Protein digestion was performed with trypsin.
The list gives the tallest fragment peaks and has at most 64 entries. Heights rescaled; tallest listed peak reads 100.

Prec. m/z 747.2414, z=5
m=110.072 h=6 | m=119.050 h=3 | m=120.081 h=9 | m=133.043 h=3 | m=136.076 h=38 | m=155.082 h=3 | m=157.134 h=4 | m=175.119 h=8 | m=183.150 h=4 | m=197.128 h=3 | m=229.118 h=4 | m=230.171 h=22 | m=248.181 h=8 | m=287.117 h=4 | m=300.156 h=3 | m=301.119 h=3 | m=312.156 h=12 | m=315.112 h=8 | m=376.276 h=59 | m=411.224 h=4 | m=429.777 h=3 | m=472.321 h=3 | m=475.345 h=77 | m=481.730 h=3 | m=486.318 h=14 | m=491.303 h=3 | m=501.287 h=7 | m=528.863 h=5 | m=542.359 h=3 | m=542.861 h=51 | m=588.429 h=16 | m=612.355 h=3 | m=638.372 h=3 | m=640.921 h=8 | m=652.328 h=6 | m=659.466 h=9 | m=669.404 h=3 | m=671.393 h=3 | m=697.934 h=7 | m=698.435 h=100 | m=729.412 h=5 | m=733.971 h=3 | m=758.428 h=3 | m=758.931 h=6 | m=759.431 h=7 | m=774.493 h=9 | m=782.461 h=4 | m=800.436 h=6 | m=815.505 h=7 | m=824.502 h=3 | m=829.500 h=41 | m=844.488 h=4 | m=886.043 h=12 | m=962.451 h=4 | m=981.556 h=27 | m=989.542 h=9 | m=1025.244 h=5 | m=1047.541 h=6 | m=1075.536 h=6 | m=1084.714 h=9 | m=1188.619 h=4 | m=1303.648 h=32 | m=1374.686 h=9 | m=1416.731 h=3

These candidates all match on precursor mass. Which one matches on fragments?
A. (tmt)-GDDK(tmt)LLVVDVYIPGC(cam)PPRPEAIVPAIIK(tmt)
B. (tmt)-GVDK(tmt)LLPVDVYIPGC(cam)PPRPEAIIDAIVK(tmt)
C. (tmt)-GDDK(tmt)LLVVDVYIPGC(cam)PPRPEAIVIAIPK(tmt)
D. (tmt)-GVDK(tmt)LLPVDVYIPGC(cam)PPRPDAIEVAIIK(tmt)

The peptide is (tmt)-GVDK(tmt)LLPVDVYIPGC(cam)PPRPEAIIDAIVK(tmt) (B).

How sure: very strong
Assignments:
ion	m/z
y1	376.28
y2	475.35
y3	588.43
y4	659.47
y5	774.49
y13(2+)	824.50
y16(2+)	981.56
b3	501.29
b4(2+)	429.78
b5(2+)	486.32
b6	1084.71
b6(2+)	542.86
b8(2+)	640.92
b9(2+)	698.44
b11(2+)	829.50
b12(2+)	886.04
b24(3+)	1025.24
y13-H2O(2+)	815.51
internal PG	155.08
internal PV	197.13
internal ID	229.12
internal IDA	300.16
internal PVD	312.16
internal PGC(cam)	315.11
internal PVDV	411.22
Imm-C(cam)	133.04
Imm-Y	136.08
whole tag	230.17